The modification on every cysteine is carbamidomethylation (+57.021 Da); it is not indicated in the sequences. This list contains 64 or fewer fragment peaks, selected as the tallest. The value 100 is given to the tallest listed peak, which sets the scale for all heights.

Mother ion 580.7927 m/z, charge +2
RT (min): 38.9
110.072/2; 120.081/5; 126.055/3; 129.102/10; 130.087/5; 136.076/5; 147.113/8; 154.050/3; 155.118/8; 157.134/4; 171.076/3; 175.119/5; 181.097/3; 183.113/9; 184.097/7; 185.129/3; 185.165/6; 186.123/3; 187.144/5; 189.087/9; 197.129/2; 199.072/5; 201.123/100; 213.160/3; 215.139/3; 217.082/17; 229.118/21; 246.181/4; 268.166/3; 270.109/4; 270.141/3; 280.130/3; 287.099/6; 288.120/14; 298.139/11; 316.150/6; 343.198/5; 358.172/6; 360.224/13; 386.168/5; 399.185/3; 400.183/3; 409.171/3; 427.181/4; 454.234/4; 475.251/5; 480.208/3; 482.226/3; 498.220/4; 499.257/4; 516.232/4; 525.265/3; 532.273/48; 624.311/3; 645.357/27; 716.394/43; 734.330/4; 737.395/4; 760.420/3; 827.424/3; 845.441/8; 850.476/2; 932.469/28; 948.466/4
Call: N[Deamidated]LSEALGDNVK
Estimated probability: 99%
Competing matches: none found
PTMs: deamidation on N1 | Elemental formula: C48H81N13O20 | Theoretical neutral mass: 1159.5721 Da | Error: -1.1 ppm | Share of listed intensity explained: 76% | Source protein: Transcriptional adapter 1 (TADA1, Q96BN2) | Organism: Homo sapiens | Residues the ladder does not order: N1-L2
Assignments: y1-H2O = 129.102, y1-NH3 = 130.087, y1 = 147.113, internal AL-CO = 157.134, internal AL = 185.129, internal SE-CO = 189.087, internal SE-H2O = 199.072, a2 = 201.123, internal SE = 217.082, b2 = 229.118, y2 = 246.181, internal SEA-H2O = 270.109, internal GDN = 287.099, internal SEA = 288.120, b3-H2O = 298.139, b3 = 316.150, y3-NH3 = 343.198, y3 = 360.224, internal GDNV = 386.168, internal LGDN = 400.183, b4-H2O = 427.181, y4 = 475.251, b5-H2O = 498.220, b5 = 516.232, y5 = 532.273, y6 = 645.357, y7 = 716.394, y8-H2O = 827.424, y8 = 845.441, y9 = 932.469

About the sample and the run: The sample was taken from Homo sapiens. For digestion, trypsin was used. How were the ions fragmented? By HCD.